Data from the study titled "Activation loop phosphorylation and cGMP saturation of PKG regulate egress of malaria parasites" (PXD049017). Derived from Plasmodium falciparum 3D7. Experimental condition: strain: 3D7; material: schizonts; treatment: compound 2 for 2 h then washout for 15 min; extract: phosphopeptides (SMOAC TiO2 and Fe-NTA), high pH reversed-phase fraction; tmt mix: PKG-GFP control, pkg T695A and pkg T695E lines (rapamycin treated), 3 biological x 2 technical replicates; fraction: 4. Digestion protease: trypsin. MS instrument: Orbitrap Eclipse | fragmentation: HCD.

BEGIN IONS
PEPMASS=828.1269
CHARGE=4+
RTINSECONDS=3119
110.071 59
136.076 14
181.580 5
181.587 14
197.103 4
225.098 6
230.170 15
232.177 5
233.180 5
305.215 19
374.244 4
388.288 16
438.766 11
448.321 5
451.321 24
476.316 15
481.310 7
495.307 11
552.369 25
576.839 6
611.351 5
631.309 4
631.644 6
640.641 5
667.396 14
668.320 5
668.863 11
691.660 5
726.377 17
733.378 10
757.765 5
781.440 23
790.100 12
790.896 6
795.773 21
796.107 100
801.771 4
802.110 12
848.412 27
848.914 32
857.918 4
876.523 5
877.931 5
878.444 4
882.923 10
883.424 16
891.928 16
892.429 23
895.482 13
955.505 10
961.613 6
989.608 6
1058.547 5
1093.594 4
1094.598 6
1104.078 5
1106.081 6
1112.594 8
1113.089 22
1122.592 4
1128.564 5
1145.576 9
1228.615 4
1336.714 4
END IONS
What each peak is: H immonium (110.071), b12-H3PO4++ isotope (848.914), b12-H3PO4++ (848.412), y2 (552.369), y1 (451.321), y4 (781.440), b13-H3PO4++ isotope (892.429), intact tag (305.215), b10-H3PO4++ (726.377), b13-H3PO4++ (891.928), y3 (667.396), Y immonium (136.076), y5 (895.482), b9-H3PO4++ (668.863), b6++ (495.307), b5++ (438.766), y7 (1145.576), a6 (961.613), b11-H3PO4++ (790.896), internal SH (225.098), b6 (989.608), b7++ (576.839), b8-H3PO4++ (611.351), y6 (1058.547), b5 (876.523), internal SH-CO (197.103), y8-CH4SO (1228.615), b9-H3PO4 (1336.714)
Suggested sequence: (+304.21)-RQSVTIYS(+79.97)DDEDSHM(+15.99)SYNNDTK(+304.21) - near certain
Modifications: a TMTpro tag on the N-terminus, phosphorylation on S8, oxidation on M15 and a TMTpro tag on K22
Chemical formula: C122[13C]14H212N33[15N]4O54PS
Theoretical neutral mass: 3308.4790 Da
Share of listed intensity explained: 51%
Bond coverage: 10 of 21
Protein: Uncharacterized protein (PF3D7_0914100, C0H536)
Species: Plasmodium falciparum
Precursor neutral mass: 3308.478 Da
Stretches of unproven order: R1-T5, S8-M15